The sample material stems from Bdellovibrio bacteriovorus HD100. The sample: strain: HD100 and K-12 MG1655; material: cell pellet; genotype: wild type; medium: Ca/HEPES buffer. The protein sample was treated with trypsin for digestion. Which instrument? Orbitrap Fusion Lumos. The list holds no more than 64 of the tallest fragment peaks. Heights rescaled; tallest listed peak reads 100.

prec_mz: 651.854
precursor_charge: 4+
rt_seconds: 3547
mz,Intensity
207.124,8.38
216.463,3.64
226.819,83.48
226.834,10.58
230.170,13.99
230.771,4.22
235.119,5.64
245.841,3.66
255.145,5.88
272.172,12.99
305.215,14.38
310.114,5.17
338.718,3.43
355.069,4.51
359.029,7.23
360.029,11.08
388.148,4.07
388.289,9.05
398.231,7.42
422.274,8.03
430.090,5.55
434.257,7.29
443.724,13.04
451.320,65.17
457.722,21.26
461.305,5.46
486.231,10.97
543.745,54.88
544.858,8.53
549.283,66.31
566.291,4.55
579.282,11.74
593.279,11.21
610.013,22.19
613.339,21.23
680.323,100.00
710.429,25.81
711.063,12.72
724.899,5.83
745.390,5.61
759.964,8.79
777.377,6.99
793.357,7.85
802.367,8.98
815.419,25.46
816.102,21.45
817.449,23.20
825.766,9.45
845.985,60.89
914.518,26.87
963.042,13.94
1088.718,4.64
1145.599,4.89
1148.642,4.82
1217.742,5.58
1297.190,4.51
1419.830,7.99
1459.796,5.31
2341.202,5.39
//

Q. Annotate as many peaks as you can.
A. y2 +PR 272.172; y7 1088.718; y7++ 544.858; y8 +E 1217.742; y10++ +TT 710.429; y11++ +V 759.964; y13++ +GD 845.985; y14++ +H 914.518; y14+++ 610.013; y15++ +P 963.042; b1 +[TMTpro]-E 434.257; b2 +D 549.283; b3 +M 680.323; b4 +P 777.377; b5++ +H 457.722; b6++ +G 486.231; b7++ +D 543.745; b8++ +V 593.279; b12++ 802.367; y2-NH3 255.145; b12-H2O++ 793.357; int. PH-CO 207.124; int. PH 235.119; int. HGD 310.114; whole tag 305.215

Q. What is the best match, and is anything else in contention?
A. [TMTpro]-EDMPHGDVTTESLALK[TMTpro]PR
Confidence: high

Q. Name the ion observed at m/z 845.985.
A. You are looking at y13++ at m/z 845.985, which corresponds to the last 13 residues (GDVTTESLALKPR), charge 2+.